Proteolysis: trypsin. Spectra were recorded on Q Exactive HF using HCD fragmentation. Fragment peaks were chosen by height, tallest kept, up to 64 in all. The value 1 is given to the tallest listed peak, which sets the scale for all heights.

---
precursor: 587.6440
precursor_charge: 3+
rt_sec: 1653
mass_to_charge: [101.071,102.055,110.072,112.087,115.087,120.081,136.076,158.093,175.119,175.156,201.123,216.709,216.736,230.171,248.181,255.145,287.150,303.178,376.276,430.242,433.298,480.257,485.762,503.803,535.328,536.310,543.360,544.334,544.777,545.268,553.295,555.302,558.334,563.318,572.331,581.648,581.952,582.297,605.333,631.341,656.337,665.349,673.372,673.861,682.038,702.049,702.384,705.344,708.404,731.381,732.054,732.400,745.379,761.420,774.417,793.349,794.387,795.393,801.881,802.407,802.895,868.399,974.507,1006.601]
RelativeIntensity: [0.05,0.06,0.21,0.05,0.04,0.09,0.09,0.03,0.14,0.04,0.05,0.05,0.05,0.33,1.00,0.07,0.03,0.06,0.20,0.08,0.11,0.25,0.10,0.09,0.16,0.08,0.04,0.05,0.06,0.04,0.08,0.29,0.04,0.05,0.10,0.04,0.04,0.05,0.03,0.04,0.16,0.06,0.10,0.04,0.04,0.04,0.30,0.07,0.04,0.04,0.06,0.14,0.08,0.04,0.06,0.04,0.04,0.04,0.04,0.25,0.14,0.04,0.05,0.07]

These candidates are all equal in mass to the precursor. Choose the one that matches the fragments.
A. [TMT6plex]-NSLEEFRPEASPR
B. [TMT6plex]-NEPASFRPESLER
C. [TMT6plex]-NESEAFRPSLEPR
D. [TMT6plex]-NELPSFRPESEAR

A

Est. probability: 0.99
Fragment matches: imm E (102.055), imm R-NH3 (112.087), imm F (120.081), y1-NH3 (158.093), y1 (175.119), tag ion (230.171), y2-NH3 (255.145), y4 (430.242), y8++ (480.257), b3 (544.334), y9++ (544.777), b7++ (553.295), y6 (656.337), b4 (673.372), b11++ (745.379)